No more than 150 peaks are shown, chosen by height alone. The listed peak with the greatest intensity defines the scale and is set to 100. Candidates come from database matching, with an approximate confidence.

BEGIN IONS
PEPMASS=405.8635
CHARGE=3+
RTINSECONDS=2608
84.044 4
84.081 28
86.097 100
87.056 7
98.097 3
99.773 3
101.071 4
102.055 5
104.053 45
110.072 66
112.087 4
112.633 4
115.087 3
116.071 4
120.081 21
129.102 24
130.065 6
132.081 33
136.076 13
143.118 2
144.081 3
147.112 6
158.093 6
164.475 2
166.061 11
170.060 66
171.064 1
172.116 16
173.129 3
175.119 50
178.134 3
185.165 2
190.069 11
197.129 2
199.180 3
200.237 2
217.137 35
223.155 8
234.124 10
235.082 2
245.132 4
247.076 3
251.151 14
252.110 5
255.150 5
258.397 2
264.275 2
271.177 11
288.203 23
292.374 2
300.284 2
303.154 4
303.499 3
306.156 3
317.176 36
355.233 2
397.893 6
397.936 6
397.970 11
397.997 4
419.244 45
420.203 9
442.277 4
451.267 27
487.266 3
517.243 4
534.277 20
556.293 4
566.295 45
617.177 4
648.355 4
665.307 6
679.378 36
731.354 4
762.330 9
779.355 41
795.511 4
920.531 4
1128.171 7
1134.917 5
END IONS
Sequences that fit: {"WIHNMDMIR": "99%"}
Mods: none | Monoisotopic mass: 1214.5689 Da | Measured neutral mass: 1214.569 Da
Ions assigned:
86.10,immonium L/I
87.06,immonium N
104.05,immonium M
110.07,immonium H
112.09,immonium R-17
158.09,y1-17
175.12,y1
217.14,int MI-28
223.16,int IH-28
245.13,int MI
247.08,int MD
251.15,int IH
252.11,int HN
271.18,y2-17
288.20,y2
419.24,y3
517.24,y4-17
534.28,y4
665.31,y5
762.33,y6-17
779.36,y6

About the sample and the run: Origin (species): Schistosoma mansoni. Sample conditions: material: esophageal fragment; time: adult, 45 days after mouse infection. For digestion, trypsin was used.